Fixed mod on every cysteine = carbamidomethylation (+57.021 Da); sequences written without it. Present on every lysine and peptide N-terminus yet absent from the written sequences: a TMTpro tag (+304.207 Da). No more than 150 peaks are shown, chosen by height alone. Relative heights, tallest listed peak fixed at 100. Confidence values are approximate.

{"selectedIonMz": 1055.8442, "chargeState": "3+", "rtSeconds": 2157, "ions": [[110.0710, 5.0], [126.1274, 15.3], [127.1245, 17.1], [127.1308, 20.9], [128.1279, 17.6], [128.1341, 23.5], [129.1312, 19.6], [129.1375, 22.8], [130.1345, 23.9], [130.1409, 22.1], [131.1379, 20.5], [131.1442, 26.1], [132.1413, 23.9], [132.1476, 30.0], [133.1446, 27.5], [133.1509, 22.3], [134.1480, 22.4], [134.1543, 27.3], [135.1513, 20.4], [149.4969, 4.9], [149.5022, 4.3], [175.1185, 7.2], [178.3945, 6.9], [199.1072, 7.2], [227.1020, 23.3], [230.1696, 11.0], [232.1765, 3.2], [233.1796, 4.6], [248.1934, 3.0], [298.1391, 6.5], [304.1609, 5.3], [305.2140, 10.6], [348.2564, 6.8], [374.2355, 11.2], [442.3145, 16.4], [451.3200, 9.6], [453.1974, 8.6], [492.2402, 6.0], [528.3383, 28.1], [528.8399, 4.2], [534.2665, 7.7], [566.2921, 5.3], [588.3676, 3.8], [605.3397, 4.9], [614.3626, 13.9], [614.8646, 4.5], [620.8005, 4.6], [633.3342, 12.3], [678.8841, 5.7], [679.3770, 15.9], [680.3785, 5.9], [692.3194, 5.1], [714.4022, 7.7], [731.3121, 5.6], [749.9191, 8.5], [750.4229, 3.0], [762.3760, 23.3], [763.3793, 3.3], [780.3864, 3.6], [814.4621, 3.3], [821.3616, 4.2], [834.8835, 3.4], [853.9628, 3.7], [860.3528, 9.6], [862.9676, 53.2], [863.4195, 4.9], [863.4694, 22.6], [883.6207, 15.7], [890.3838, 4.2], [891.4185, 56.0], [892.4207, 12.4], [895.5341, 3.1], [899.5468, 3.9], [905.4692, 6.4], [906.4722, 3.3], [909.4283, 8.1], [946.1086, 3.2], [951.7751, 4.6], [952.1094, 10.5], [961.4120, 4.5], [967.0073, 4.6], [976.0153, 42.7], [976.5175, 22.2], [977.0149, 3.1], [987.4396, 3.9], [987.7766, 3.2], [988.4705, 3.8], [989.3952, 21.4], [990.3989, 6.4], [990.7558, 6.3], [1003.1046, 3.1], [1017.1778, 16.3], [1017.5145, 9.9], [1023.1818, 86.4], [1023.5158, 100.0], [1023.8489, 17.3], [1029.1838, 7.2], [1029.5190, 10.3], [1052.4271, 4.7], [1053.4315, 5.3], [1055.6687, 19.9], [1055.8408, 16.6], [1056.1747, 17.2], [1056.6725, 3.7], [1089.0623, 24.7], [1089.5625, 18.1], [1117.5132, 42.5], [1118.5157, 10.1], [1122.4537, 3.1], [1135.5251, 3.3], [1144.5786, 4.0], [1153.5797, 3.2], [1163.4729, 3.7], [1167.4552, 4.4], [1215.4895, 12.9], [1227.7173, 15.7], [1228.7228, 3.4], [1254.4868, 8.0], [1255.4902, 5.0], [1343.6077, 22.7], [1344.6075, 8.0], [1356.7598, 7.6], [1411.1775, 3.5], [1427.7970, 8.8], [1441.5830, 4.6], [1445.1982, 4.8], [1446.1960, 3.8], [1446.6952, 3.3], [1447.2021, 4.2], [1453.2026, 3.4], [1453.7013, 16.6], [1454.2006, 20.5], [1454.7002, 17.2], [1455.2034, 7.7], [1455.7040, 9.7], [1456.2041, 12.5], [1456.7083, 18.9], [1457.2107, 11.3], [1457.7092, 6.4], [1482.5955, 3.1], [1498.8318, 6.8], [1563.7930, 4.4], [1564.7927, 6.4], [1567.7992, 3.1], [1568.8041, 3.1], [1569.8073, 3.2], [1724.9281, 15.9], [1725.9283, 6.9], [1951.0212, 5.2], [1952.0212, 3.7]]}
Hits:
- S[Phospho]CVEEPEPEPEAAEGDGDKK [0.99]
Mods: phosphorylation on S1
Molecular formula: C112[13C]21H213N26[15N]6O51PS
Calculated monoisotopic mass: 3164.5042 Da
Share of listed intensity explained: 74%
Cleavages seen: 12 of 19
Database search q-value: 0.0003
Source protein: Hepatoma-derived growth factor (HDGF, P51858)
Position in protein: 107-126
Neutral mass: 3164.511 Da
Assigned peaks: 451.3200 -> y1; 883.6207 -> y2; 442.3145 -> y2(2+); 528.3383 -> y4(2+); 1227.7173 -> y6; 614.3626 -> y6(2+); 1356.7598 -> y7; 678.8841 -> y7(2+); 1427.7970 -> y8; 714.4022 -> y8(2+); 1498.8318 -> y9; 749.9191 -> y9(2+); 1724.9281 -> y11; 862.9676 -> y11(2+); 1951.0212 -> y13; 976.0153 -> y13(2+); 1089.0623 -> y15(2+); 1153.5797 -> y16(2+); 731.3121 -> b3; 860.3528 -> b4; 989.3952 -> b5; 1215.4895 -> b7; 1441.5830 -> b9; 853.9628 -> y11-H2O(2+); 967.0073 -> y13-H2O(2+); 1144.5786 -> y16-H2O(2+); 534.2665 -> b2-H3PO4; 633.3342 -> b3-H3PO4; 762.3760 -> b4-H3PO4; 891.4185 -> b5-H3PO4; 988.4705 -> b6-H3PO4; 1117.5132 -> b7-H3PO4; 1343.6077 -> b9-H3PO4; 1023.1818 -> precursor-H3PO4(3+); 1055.8408 -> precursor(3+); 199.1072 -> int EP-CO; 227.1020 -> int EP; 298.1391 -> int PEA; 453.1974 -> int EPEP; 305.2140 -> whole tag; 126.1274 -> reporter; 127.1245 -> reporter; 127.1308 -> reporter; 128.1279 -> reporter; 128.1341 -> reporter; 129.1312 -> reporter; 129.1375 -> reporter; 130.1345 -> reporter; 130.1409 -> reporter; 131.1379 -> reporter; 131.1442 -> reporter; 132.1413 -> reporter; 132.1476 -> reporter; 133.1446 -> reporter; 133.1509 -> reporter; 134.1480 -> reporter; 134.1543 -> reporter; 135.1513 -> reporter; 528.8399 -> y4(2+)+i; 614.8646 -> y6(2+)+i; 750.4229 -> y9(2+)+i; 763.3793 -> b4-H3PO4+i; 863.4694 -> y11(2+)+i; 892.4207 -> b5-H3PO4+i; 976.5175 -> y13(2+)+i; 977.0149 -> y13(2+)+2i; 990.3989 -> b5+i; 1023.5158 -> precursor-H3PO4(3+)+i; 1023.8489 -> precursor-H3PO4(3+)+2i; 1056.1747 -> precursor(3+)+i; 1089.5625 -> y15(2+)+i; 1118.5157 -> b7-H3PO4+i; 1228.7228 -> y6+i; 1344.6075 -> b9-H3PO4+i; 1725.9283 -> y11+i; 1952.0212 -> y13+i

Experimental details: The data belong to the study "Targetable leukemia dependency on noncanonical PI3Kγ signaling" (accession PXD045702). This one is from Homo sapiens. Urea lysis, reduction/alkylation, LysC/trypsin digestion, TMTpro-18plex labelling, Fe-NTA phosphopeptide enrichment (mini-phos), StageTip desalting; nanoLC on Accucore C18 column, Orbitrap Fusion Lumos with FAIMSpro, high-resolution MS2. Sample conditions: extract: phosphopeptide enrichment (Fe-NTA). The digest was prepared with trypsin. For these measurements the instrument was Orbitrap Fusion Lumos and fragmentation was done by HCD.